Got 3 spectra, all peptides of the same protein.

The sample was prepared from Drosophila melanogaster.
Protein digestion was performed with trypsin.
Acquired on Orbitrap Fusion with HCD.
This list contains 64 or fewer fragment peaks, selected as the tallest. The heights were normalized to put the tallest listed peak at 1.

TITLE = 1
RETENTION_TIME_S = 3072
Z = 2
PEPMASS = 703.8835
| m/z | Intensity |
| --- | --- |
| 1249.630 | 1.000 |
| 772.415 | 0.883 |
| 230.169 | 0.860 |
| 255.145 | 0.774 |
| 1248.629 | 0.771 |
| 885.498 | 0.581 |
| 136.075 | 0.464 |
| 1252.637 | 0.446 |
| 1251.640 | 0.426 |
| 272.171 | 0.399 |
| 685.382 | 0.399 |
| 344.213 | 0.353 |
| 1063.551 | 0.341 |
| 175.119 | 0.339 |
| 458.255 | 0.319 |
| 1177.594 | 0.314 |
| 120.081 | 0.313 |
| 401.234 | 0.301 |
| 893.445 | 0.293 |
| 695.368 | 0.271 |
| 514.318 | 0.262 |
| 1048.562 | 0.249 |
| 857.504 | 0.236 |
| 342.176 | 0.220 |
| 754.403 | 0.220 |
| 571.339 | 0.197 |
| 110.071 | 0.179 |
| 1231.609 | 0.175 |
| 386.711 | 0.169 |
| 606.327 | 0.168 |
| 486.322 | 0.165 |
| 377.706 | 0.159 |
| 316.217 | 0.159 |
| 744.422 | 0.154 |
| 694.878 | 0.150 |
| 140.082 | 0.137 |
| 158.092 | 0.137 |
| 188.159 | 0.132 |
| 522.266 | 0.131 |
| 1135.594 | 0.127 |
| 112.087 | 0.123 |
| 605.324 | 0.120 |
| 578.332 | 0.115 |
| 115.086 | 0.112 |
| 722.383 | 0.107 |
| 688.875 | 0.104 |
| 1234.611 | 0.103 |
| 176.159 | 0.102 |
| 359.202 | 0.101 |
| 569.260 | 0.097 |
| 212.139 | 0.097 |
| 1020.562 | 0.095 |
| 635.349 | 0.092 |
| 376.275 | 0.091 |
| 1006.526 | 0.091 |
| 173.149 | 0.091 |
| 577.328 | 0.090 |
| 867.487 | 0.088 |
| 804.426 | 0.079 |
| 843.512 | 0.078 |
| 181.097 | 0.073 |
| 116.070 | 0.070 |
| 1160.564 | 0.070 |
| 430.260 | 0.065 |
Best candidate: [TMT6plex]-NGLGNSIYSPR [secure, 99%]
Interpreted peaks:
R-NH3 immonium	112.087
Y immonium	136.075
y1-NH3	158.092
y1	175.119
cleaved tag	230.169
y2-NH3	255.145
y2	272.171
a1	316.217
y3-NH3	342.176
b1	344.213
y3	359.202
b2	401.234
a3	486.322
b3	514.318
y4	522.266
b4	571.339
y5	635.349
b5	685.382
precursor-H2O²⁺	694.878
precursor-NH3²⁺	695.368
y6	722.383
a6	744.422
b6-H2O	754.403
b6	772.415
a7	857.504
b7-H2O	867.487
b7	885.498
y8	893.445
y9	1006.526
a8	1020.562
b8	1048.562
y10	1063.551
b9	1135.594

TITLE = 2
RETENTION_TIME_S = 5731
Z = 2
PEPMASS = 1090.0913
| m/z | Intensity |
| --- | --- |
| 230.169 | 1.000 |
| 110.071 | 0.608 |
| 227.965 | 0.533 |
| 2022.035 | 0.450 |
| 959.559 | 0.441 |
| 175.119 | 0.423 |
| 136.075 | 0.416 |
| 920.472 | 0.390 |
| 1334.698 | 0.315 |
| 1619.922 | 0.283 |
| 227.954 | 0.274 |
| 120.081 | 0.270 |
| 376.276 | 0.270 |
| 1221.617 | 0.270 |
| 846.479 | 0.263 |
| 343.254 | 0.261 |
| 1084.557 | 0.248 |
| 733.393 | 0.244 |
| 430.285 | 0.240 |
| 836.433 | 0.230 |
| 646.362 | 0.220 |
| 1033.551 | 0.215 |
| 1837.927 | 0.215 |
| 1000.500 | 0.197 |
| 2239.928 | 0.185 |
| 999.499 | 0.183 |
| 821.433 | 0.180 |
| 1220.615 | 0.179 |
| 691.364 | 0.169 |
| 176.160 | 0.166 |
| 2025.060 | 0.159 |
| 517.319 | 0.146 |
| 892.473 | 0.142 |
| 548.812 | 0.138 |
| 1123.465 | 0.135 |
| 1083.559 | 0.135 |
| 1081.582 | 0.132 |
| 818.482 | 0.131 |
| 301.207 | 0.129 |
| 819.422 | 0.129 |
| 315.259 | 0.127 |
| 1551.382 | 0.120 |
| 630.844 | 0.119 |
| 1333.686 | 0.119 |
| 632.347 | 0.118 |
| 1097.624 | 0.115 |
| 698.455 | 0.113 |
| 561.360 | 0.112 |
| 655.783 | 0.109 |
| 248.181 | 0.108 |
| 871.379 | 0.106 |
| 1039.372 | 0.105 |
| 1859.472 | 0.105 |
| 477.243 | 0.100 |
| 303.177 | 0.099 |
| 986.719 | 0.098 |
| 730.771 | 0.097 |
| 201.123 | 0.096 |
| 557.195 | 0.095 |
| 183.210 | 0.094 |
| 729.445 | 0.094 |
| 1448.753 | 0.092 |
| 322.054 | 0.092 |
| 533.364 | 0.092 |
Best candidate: [TMT6plex]-LSSESLLHYVAQTFAAGR [secure, 99%]
Interpreted peaks:
H immonium	110.071
F immonium	120.081
Y immonium	136.075
y1	175.119
cleaved tag	230.169
y3	303.177
a1	315.259
b1	343.254
b2	430.285
b3	517.319
b4	646.362
b5	733.393
a6	818.482
y8	821.433
b6	846.479
b7	959.559
precursor-NH3²⁺	1081.582
y10	1083.559
y11	1220.615
y12	1333.686

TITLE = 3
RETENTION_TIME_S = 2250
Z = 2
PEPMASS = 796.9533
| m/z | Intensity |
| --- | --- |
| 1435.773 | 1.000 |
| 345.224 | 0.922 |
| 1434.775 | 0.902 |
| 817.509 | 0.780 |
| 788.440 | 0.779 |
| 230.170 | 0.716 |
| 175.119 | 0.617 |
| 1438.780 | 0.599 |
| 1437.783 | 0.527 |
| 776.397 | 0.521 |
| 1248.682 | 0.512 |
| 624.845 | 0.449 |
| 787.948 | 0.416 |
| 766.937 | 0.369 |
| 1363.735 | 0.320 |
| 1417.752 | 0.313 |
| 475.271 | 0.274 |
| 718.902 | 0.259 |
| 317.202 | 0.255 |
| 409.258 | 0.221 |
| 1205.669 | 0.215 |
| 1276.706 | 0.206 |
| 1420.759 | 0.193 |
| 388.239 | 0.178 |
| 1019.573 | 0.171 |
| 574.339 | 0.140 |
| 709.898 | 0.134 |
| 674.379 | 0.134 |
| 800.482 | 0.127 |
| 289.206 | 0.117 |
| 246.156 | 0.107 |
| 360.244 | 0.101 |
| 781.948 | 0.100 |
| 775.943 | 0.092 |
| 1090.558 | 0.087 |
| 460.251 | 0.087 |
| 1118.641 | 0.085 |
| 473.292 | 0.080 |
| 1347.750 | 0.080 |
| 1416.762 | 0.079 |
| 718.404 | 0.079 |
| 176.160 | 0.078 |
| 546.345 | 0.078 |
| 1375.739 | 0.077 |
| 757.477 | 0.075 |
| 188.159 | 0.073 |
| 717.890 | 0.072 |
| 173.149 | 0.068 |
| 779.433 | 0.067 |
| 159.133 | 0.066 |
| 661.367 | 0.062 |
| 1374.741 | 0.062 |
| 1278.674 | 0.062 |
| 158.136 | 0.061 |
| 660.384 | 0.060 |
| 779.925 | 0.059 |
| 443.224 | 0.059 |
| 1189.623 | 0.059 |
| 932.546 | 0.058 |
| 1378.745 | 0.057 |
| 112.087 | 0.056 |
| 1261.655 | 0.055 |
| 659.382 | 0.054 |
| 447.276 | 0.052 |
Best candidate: [TMT6plex]-SASVSDK[TMT6plex]DVAR [secure, 99%]
Interpreted peaks:
R-NH3 immonium	112.087
y1	175.119
cleaved tag	230.170
y2	246.156
a1	289.206
b1	317.202
y3	345.224
a2	360.244
b2	388.239
y5²⁺	409.258
y4-NH3	443.224
a3	447.276
y4	460.251
int DK[TMT6plex]	473.292
b3	475.271
a4	546.345
b4	574.339
b8²⁺	624.845
b5	661.367
b9²⁺	674.379
b10²⁺	709.898
b6	776.397
precursor-H2O²⁺	787.948
precursor-NH3²⁺	788.440
y5-NH3	800.482
y5	817.509
y7	1019.573
y8	1118.641
y9	1205.669
b8	1248.682
y10	1276.706
b9	1347.750

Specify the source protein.
AT02348p (UQCR-C2, Q9VV75).

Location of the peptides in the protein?
NGLGNSIYSPR (175-185), LSSESLLHYVAQTFAAGR (191-208), SASVSDKDVAR (349-359).

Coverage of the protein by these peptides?
Residue count: 40 covered of 440 total (9%).